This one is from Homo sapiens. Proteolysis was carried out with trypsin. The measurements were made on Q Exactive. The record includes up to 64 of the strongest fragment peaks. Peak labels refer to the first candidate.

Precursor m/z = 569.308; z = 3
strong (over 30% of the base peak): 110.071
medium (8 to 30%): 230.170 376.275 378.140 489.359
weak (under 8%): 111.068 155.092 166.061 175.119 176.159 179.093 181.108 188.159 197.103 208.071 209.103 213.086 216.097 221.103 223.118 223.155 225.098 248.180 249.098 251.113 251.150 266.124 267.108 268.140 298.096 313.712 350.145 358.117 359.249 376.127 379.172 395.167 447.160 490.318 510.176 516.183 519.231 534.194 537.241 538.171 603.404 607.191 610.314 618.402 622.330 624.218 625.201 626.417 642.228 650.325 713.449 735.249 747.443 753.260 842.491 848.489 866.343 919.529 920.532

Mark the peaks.
m/z 376.28: y(1) +K[+229.1629]
m/z 489.36: y(2) +L
m/z 618.40: y(3) +E
m/z 747.44: y(4) +E
m/z 848.49: y(5) +T
m/z 919.53: y(6) +A
m/z 251.11: b(2) +[+42.0106]-AH
m/z 379.17: b(3) +Q
m/z 537.24: b(5) +TG
m/z 650.33: b(6) +I
m/z 359.25: y(1)-NH3
m/z 519.23: b(5)-H2O
m/z 223.12: a(2)
m/z 622.33: a(6)
m/z 181.11: int. HA-CO
m/z 209.10: int. HA
m/z 223.16: int. IH-CO
m/z 251.15: int. IH
m/z 266.12: int. HQ
m/z 110.07: imm(H)
m/z 230.17: whole tag

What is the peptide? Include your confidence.
[+42.0106]-AHQTGIHATEELK[+229.1629] (almost certain)

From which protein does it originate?
Twinfilin-2 (TWF2, Q6IBS0), residues 2 to 14.

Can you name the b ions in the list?
b2, b3, b5 and b6.

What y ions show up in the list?
y1, y2, y3, y4, y5 and y6.